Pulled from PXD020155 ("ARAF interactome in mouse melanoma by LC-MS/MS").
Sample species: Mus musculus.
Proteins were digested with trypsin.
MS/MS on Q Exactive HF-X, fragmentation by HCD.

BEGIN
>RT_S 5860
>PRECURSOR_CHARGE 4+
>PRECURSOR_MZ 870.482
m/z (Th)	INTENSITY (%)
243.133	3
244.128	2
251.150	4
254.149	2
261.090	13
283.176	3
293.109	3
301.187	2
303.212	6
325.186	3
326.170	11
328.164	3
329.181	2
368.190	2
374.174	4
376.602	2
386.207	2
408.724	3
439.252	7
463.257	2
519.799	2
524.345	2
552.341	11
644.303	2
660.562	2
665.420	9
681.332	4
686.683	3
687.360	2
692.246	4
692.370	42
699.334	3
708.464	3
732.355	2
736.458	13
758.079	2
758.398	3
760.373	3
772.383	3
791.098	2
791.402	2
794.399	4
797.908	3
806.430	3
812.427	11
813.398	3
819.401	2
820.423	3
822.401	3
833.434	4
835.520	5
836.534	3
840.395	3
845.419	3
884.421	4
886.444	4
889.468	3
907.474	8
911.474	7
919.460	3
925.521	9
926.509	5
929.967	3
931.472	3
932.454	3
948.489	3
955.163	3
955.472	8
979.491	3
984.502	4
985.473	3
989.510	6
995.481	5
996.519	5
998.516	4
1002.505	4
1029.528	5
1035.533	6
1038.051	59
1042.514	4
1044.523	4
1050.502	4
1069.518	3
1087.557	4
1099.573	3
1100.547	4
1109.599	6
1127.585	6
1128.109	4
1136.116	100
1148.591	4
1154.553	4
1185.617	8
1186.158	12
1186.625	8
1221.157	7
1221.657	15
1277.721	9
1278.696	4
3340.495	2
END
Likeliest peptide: EMIPLDLLLAVPVPGVNIEEHLQLRQEEKR
Match confidence: probable, 90%
Could also be: none close
PTMs: none; Theoretical neutral mass: 3477.9018 Da; Share of listed intensity explained: 57%; Bond coverage: 12 of 29; Observed mass: 3477.899 Da; Residues whose order the peaks leave open: E1-M2, P4-D6, A10-V11, P12-V13, G15-V16, N17-I18, E19-E28, K29-R30
Labelled peaks: {"y19++": 1136.116, "y17++": 1038.051, "y17+++": 692.370, "y21++ iso1": 1221.657, "b2": 261.090, "internal-PLDLL": 552.341, "internal-PLD": 326.170, "b7": 812.427, "b8": 925.521, "y22++": 1277.721, "internal-PLDLLL": 665.420, "y21++": 1221.157, "y14++": 911.474, "internal-IPLD": 439.252, "y16++": 989.510, "y19-NH3++": 1127.585, "y2": 303.212, "y17-NH3++": 1029.528, "b7-H2O": 794.399, "b6-H2O": 681.332, "internal-HL": 251.150, "b3": 374.174, "b6": 699.334, "y12++": 797.908, "internal-IE": 243.133, "internal-PGVN": 368.190, "internal-VPG": 254.149}